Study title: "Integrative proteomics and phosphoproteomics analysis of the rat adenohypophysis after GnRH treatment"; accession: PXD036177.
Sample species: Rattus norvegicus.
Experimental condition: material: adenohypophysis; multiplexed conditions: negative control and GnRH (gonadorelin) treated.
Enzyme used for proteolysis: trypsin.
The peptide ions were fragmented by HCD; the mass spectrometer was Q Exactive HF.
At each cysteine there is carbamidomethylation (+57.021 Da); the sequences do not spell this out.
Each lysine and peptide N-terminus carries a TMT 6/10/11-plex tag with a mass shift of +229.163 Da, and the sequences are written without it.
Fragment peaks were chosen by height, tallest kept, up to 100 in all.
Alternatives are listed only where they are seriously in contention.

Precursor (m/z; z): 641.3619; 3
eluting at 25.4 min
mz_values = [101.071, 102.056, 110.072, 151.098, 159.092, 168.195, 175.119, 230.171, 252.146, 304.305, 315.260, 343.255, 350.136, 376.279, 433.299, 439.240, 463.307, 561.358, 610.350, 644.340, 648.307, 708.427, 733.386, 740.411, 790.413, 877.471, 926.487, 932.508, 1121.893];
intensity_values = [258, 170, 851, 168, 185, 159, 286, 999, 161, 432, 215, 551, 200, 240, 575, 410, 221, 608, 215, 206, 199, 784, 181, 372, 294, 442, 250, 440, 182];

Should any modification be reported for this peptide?
No.

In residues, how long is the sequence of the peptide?
It contains 13 residues.

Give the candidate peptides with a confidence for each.
IPNEGHISHFQGK
ID confidence: very high, 99%

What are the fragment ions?
101.071 imm(Q), 102.056 imm(E), 110.072 imm(H), 230.171 whole tag, 315.260 a1+, 343.255 b1+, 376.279 y1+, 433.299 y2+, 439.240 b6++, 561.358 y3+, 648.307 internal PNEGHI, 708.427 y4+, 733.386 y11-NH3++, 740.411 b5+, 790.413 y12++, 877.471 b6+, 932.508 y6+

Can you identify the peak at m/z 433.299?
What appears at m/z 433.299 is y2+, namely the last 2 residues (GK), charge 1+.